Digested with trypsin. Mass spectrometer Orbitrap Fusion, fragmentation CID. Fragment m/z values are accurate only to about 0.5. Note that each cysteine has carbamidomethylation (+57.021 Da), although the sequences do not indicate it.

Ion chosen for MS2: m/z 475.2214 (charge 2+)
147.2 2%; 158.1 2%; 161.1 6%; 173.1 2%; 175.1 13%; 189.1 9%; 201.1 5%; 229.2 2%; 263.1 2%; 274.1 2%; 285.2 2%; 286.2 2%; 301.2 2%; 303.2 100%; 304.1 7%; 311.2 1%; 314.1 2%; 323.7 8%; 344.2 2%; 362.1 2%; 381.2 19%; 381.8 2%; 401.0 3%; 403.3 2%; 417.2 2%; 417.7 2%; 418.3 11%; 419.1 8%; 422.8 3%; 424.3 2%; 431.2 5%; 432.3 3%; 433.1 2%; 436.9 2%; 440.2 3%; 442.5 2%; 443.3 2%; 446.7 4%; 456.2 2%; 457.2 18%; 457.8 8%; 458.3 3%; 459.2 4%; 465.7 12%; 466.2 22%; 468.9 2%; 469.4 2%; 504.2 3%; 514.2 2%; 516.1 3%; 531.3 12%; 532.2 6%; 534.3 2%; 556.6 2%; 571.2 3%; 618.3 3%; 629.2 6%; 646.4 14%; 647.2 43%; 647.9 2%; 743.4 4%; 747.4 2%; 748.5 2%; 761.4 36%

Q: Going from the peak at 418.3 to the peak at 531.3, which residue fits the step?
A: The residue matching the gap of 113.0 is leucine or isoleucine (L/I), residue mass 113.1.

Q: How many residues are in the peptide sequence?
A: 8 residues.

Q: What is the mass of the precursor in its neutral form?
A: 948.428 Da, which is the difference m/z − 1.00728 multiplied by 2.

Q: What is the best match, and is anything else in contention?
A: GMDDLDKR - very high, 99%

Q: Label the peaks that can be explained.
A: 161.1 = a(2)+, 175.1 = y(1)+, 189.1 = b(2)+, 303.2 = y(2)+, 304.1 = b(3)+, 323.7 = y(5)++, 381.2 = y(6)++, 418.3 = y(3)+, 446.7 = y(7)++, 466.2 = p-H2O++, 514.2 = b(5)-H2O+, 531.3 = y(4)+, 532.2 = b(5)+, 629.2 = b(6)-H2O+, 646.4 = y(5)+, 647.2 = b(6)+, 743.4 = y(6)-H2O+, 761.4 = y(6)+

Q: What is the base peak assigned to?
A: Ion: y(2)+. m/z: 303.2. Corresponds to the last 2 residues (KR), charge 1+.

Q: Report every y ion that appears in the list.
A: y1, y2, y3, y4, y5, y6 and y7.

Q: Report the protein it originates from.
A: fructose-bisphosphate aldolase (AB1Y20_017193, A0AB34IAX9), residues 140 to 147.